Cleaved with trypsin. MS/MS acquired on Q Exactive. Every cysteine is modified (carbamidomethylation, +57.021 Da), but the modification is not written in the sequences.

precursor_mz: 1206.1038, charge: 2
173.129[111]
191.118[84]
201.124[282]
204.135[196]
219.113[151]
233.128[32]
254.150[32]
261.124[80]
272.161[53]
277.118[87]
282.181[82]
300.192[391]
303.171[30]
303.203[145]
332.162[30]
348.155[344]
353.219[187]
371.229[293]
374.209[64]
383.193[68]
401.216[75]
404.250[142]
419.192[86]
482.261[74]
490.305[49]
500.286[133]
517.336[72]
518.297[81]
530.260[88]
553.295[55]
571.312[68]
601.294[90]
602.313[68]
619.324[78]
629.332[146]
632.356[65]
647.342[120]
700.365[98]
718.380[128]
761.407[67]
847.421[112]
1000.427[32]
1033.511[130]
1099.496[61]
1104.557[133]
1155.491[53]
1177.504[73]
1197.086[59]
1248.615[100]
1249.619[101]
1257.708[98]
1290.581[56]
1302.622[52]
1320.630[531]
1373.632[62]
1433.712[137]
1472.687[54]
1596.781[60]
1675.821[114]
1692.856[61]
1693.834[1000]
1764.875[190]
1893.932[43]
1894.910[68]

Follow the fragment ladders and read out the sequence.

From precursor m/z 1206.1038 and charge 2+, the neutral mass comes to 2410.193 Da.

y-ion series, C-terminus onward, starting at 19.018 (water plus a proton):
y2 204.135: +185.117 = a gap that may be G + K (this step gives no order)
y3 303.203: +99.068 = V
y4 404.250: +101.047 = T
y5 517.336: +113.086 = L/I
y6 632.356: +115.020 = D
y7 761.407: +129.051 = E
y(n) 1033.511: +272.104 = a stretch of undetermined residues
y(n) 1104.557: +71.046 = A
y(n) 1320.630: +216.073 = a gap that may be D + T, or E + S (this step gives no order)
y(n) 1433.712: +113.082 = L/I
y(n) 1596.781: +163.069 = Y
y(n) 1693.834: +97.053 = P
y(n) 1764.875: +71.041 = A
y(n) 1893.932: +129.057 = E
Last y -> MH+ (whole peptide): 517.27 = a stretch of undetermined residues

b ladder from the N-terminus, baseline proton = 1.007:
b2 201.124: +200.117 = a gap that may be L/I + S, or T + V (this step gives no order)
b3 300.192: +99.068 = V
b4 371.229: +71.037 = A
b5 518.297: +147.068 = F
b6 647.342: +129.045 = E
b7 718.380: +71.038 = A

Result: <gap 200.117>VAFEAPYL<gap 216.073>A<gap 272.104>EDLTV<gap 185.117>, incomplete where a mass is shown. Mass does not tell L from I, so L stands for either.

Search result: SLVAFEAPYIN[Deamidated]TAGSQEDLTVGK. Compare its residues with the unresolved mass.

Gap 200.117 -> SL (200.116)
Gap 216.073 -> N[Deamidated]T (216.075)
Gap 272.104 -> GSQ (272.112)
Gap 185.117 -> GK (185.116)
Its calculated mass is 2410.190 Da, and the precursor gives 2410.193.

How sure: 98%
Ions assigned: 173.13 [a2+]; 191.12 [int. AF-CO]; 201.12 [b2+]; 204.14 [y2+]; 219.11 [int. AF]; 233.13 [int. PY-CO]; 261.12 [int. PY]; 277.12 [int. FE]; 282.18 [b3-H2O+]; 300.19 [b3+]; 303.20 [y3+]; 332.16 [int. APY]; 348.16 [int. AFE]; 353.22 [b4-H2O+]; 371.23 [b4+]; 374.21 [int. PYI]; 404.25 [y4+]; 419.19 [int. AFEA]; 490.31 [a5+]; 500.29 [b5-H2O+]; 517.34 [y5+]; 518.30 [b5+]; 629.33 [b6-H2O+]; 632.36 [y6+]; 647.34 [b6+]; 700.37 [b7-H2O+]; 718.38 [b7+]; 761.41 [y7+]; 847.42 [y16++]; 1033.51 [y10+]; 1104.56 [y11+]; 1197.09 [prec-H2O++]; 1302.62 [y13-H2O+]; 1320.63 [y13+]; 1433.71 [y14+]; 1596.78 [y15+]; 1675.82 [y16-H2O+]; 1693.83 [y16+]; 1764.88 [y17+]; 1893.93 [y18+]